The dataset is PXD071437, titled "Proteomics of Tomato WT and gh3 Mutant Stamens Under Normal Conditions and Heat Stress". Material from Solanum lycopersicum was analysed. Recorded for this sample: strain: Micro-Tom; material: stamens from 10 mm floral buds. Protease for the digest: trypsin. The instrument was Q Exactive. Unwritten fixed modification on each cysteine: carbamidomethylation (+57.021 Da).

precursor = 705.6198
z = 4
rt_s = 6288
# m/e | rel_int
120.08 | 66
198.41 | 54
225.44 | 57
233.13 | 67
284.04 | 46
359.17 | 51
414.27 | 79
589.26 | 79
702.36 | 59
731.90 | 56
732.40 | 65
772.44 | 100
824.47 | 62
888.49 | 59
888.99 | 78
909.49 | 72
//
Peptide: M[Oxidation]IEAGALENVEAIFGLHVHPNFPLGK
P(correct): 90%
Mods: oxidation on M1; Elemental formula: C129H199N33O36S; Mass error: +0.9 ppm; Bonds covered: 7 of 25; Observed mass: 2818.450 Da; Order not fixed by the main ion series: M1-A6, E8-V10, E11-I13, F14-V18, P20-F22, P23-K26
Fragment assignments: 414.27 y4; 772.44 y7; 909.49 y8; 731.90 y13 2+; 888.49 y16 2+; 589.26 b6; 702.36 b7; 233.13 a2; 359.17 internal PNF; 120.08 Imm-F; 888.99 y16 2+ 13C